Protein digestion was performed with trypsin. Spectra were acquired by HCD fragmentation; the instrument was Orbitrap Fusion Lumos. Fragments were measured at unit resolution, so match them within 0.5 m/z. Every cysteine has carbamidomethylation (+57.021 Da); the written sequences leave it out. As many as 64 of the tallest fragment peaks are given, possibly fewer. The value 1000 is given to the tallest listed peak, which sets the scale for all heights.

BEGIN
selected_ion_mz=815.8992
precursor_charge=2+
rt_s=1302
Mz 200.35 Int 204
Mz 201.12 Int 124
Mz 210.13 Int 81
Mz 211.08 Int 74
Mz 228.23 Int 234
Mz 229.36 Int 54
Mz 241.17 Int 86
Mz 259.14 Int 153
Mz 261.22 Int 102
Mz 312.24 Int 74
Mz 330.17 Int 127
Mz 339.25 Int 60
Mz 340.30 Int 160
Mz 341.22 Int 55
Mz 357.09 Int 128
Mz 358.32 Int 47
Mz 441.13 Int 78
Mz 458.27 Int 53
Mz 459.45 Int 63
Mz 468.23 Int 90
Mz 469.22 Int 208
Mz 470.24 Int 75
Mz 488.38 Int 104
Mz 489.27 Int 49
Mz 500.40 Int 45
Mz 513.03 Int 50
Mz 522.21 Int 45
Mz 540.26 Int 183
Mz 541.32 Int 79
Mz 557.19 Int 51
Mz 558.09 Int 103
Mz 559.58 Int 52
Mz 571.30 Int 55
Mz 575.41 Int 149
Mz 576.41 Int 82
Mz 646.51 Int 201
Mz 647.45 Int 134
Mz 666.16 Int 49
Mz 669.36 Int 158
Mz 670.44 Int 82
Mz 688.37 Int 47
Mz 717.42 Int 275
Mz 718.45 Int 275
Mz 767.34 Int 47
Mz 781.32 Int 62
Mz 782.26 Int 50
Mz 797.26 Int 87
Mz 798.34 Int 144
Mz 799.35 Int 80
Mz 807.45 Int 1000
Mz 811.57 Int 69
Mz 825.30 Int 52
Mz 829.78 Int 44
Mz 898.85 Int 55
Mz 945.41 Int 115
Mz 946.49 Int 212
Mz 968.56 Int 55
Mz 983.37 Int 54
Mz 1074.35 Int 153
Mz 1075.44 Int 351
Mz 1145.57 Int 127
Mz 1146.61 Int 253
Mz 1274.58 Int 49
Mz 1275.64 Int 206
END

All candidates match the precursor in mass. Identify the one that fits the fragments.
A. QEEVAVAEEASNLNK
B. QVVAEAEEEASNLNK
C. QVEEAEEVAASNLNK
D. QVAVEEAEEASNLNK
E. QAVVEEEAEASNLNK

C: QVEEAEEVAASNLNK. For the b and y ions, the match counts are 7 for A, 5 for B, 12 for C, 5 for D and 5 for E.

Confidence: very high
Peak labels: 200.35 a2+; 210.13 b2-H2O+; 228.23 b2+; 261.22 y2+; 339.25 b3-H2O+; 340.30 b3-NH3+; 357.09 b3+; 458.27 a4+; 468.23 b4-H2O+; 469.22 b4-NH3+; 488.38 y4+; 540.26 b5-NH3+; 541.32 b5-NH3+ iso1; 557.19 b5+; 575.41 y5+; 646.51 y6+; 669.36 b6-NH3+; 670.44 b6-NH3+ iso1; 717.42 y7+; 797.26 b7-H2O+; 798.34 b7-NH3+ or y8-H2O+; 945.41 y9+; 968.56 b9-NH3+; 1074.35 y10+; 1145.57 y11+; 1274.58 y12+